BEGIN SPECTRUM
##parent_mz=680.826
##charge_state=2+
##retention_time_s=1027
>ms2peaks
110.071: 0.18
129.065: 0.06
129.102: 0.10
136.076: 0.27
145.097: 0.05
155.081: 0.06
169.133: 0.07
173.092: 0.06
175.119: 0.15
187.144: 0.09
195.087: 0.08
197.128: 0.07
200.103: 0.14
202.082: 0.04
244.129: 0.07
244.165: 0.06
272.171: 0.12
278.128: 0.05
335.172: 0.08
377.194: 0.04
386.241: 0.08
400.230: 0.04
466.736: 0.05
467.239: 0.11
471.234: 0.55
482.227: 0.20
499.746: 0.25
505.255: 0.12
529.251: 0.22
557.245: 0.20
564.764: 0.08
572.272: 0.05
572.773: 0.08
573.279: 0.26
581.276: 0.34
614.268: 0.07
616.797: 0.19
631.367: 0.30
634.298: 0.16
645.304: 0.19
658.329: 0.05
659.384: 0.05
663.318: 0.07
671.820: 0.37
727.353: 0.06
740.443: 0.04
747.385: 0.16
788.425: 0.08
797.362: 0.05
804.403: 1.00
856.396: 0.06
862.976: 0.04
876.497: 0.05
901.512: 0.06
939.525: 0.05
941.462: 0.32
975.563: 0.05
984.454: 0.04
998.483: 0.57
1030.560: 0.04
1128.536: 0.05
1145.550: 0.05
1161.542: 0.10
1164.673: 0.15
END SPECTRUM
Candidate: AGAYGHGLEQVCR
Confidence: very strong, 99%
Mods: none
Molecular formula: C57H89N19O18S
Theoretical neutral mass: 1359.6354 Da
Intensity explained: 67%
From protein: Alanine racemase (Amuc_2011, B2UP50)
Taxon: Akkermansia muciniphila
Measured neutral mass: 1359.637 Da
Marked peaks: 175.119 (y1); 278.128 (y2); 377.194 (y3); 505.255 (y4); 634.298 (y5); 747.385 (y6); 804.403 (y7); 941.462 (y8); 471.234 (y8++); 998.483 (y9); 499.746 (y9++); 1161.542 (y10); 581.276 (y10++); 616.797 (y11++); 645.304 (y12++); 129.065 (b2); 200.103 (b3); 557.245 (b6); 614.268 (b7); 727.353 (b8); 856.396 (b9); 984.454 (b10); 572.272 (y10-H2O++); 529.251 (a6); 671.820 (precursor-H2O++); 195.087 (int GH); 110.071 (immonium H); 136.076 (immonium Y)

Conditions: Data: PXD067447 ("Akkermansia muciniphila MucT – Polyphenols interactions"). Sample source (organism): Akkermansia muciniphila ATCC BAA-835. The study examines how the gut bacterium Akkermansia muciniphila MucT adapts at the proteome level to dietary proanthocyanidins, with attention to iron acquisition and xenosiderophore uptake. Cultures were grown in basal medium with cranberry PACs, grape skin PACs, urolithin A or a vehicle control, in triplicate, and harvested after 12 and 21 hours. The sample: strain: MucT (ATCC BAA-835); material: cells; medium: basal medium; treatment: vehicle control; time: 12 h. Digestion: trypsin. MS/MS on Orbitrap Exploris 480, fragmentation by HCD.